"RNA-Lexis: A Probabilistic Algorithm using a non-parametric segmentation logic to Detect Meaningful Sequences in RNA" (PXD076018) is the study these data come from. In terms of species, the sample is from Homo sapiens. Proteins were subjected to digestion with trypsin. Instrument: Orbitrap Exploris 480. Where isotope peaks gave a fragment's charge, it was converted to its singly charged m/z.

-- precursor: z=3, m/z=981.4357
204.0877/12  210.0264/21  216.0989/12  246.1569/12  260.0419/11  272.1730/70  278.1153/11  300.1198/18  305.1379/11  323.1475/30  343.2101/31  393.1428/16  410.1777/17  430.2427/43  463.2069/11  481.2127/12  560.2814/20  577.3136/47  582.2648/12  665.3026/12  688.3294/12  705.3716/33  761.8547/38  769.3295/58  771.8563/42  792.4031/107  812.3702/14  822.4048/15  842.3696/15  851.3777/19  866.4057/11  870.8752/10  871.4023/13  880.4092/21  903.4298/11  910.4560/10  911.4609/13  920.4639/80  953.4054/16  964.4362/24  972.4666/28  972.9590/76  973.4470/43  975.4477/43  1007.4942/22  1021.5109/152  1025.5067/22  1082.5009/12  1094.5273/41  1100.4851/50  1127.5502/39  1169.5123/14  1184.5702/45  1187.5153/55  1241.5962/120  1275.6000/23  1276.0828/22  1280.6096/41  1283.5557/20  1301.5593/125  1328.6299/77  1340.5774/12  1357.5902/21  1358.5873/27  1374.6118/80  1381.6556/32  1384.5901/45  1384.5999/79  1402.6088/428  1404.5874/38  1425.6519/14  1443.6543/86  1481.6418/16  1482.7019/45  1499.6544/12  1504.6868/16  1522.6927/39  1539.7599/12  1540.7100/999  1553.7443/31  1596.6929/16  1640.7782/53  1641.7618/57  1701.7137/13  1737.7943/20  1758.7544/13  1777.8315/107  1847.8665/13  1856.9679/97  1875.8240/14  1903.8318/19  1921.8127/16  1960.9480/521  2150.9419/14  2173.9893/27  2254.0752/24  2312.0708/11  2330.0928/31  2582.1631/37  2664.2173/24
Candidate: GGYDGYRPSFSNTPN[+0.9840]SGYTQSQFSAPR
Match probability: 99%
Alternatives: none close
Monoisotopic mass: 2941.2903 Da
Mass error: -1.7 ppm
Backbone bonds with an ion: 21 of 26
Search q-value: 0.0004
Taxon: Homo sapiens
Order not fixed by the main ion series: G1-Y3, G5-Y6, P8-F10
Peak annotations:
m/z 216.0989: internal NT
m/z 272.1730: y(2)+
m/z 278.1153: b(3)+
m/z 300.1198: internal PN[+0.9840]S
m/z 343.2101: y(3)+
m/z 393.1428: b(4)+
m/z 430.2427: y(4)+
m/z 560.2814: y(5)-NH3+
m/z 577.3136: y(5)+
m/z 705.3716: y(6)+
m/z 761.8547: y(14)-H2O++
m/z 769.3295: b(7)+
m/z 792.4031: y(7)+
m/z 812.3702: y(15)-H2O++
m/z 870.8752: b(17)-H2O++
m/z 903.4298: y(8)-NH3+
m/z 920.4639: y(8)+
m/z 975.4477: p-H2O+++
m/z 1021.5109: y(9)+
m/z 1100.4851: b(10)+
m/z 1169.5123: b(11)-H2O+
m/z 1184.5702: y(10)+
m/z 1187.5153: b(11)+
m/z 1241.5962: y(11)+
m/z 1275.6000: y(23)++
m/z 1283.5557: b(12)-H2O+
m/z 1301.5593: b(12)+
m/z 1328.6299: y(12)+
m/z 1374.6118: a(13)+
m/z 1384.5901: b(13)-H2O+
m/z 1384.5999: b(26)++
m/z 1402.6088: b(13)+
m/z 1425.6519: y(13)-H2O+
m/z 1443.6543: y(13)+
m/z 1481.6418: b(14)-H2O+
m/z 1499.6544: b(14)+
m/z 1522.6927: y(14)-H2O+
m/z 1540.7100: y(14)+
m/z 1596.6929: b(15)-H2O+
m/z 1641.7618: y(15)+
m/z 1701.7137: b(16)+
m/z 1737.7943: y(16)-H2O+
m/z 1758.7544: b(17)+
m/z 1921.8127: b(18)+
m/z 2173.9893: y(20)+
m/z 2312.0708: y(21)-H2O+
m/z 2330.0928: y(21)+